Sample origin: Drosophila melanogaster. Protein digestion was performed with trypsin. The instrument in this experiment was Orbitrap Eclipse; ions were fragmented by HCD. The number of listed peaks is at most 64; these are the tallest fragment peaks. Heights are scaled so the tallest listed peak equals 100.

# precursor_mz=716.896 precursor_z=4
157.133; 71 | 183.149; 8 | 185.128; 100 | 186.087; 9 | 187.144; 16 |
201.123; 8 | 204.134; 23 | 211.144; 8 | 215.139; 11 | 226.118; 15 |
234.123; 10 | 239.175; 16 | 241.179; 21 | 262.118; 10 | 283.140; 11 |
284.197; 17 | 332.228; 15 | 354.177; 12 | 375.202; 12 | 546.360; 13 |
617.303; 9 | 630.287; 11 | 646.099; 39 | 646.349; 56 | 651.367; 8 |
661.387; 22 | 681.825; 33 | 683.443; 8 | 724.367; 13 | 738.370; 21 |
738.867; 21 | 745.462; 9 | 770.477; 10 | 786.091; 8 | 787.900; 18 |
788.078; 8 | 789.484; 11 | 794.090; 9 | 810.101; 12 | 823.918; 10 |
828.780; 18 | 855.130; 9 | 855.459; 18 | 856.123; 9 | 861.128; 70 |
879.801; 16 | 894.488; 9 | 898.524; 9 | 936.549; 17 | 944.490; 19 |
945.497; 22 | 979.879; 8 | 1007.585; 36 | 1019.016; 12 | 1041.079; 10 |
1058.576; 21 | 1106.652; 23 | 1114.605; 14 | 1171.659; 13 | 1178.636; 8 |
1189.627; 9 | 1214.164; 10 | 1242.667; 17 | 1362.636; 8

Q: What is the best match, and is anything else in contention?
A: ALVPGAGAFEVRAYNELVAFKDTIKGK
Conf.: firm, 99%
Lower-ranked matches: none

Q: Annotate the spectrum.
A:
a2: 157.133
b2: 185.128
internal GAG: 186.087
internal TI-CO: 187.144
y2: 204.134
internal TI: 215.139
internal PGA: 226.118
internal PGAG: 283.140
b3: 284.197
y3: 332.228
internal PGAGA: 354.177
y5: 546.360
y24++++: 646.099
y24++++ 13C: 646.349
y17+++: 651.367
y6: 661.387
y21+++: 786.091
y7: 789.484
y23+++: 828.780
y24+++: 861.128
y8: 936.549
y9: 1007.585
y18++: 1041.079
y10: 1106.652
y19++: 1114.605
y21++: 1178.636
y22++: 1214.164
y23++: 1242.667